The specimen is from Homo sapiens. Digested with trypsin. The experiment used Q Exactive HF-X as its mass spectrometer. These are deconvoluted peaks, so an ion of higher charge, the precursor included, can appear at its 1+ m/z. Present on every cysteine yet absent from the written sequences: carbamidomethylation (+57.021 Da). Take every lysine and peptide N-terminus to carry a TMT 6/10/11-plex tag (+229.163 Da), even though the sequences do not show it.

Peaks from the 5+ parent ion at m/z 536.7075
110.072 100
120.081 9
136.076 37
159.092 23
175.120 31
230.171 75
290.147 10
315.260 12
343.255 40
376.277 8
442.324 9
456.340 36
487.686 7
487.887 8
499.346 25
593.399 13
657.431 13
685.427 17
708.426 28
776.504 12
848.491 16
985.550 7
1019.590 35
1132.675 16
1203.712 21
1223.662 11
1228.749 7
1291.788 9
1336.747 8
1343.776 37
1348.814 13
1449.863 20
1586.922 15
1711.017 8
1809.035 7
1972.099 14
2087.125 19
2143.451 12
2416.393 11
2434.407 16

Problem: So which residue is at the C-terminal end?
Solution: R = arginine.

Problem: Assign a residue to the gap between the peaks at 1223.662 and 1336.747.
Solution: Gap of 113.085 observed, consistent with residue mass 113.084 for leucine or isoleucine (L/I).

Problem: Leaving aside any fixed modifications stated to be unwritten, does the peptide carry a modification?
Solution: Nope.

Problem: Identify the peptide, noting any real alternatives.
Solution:
1) IIHDYKDIFKQATEDR (confident)

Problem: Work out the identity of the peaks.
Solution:
* 110.072 = imm. H
* 120.081 = imm. F
* 136.076 = imm. Y
* 175.120 = y1
* 230.171 = cleaved tag
* 290.147 = y2
* 315.260 = a1
* 343.255 = b1
* 456.340 = b2
* 593.399 = b3
* 708.426 = b4
* 1223.662 = y8
* 1228.749 = b6
* 1336.747 = y9
* 1343.776 = b7
* 1809.035 = y11
* 1972.099 = y12
* 2087.125 = y13

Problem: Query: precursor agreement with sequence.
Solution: Computed m/z 536.7073, giving +0.4 ppm error.

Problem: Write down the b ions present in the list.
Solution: b1, b2, b3, b4, b6 and b7.

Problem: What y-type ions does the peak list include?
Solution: y1, y2, y8, y9, y11, y12 and y13.

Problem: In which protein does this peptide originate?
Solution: CREB-binding protein (CREBBP, Q92793), residues 1515 to 1530.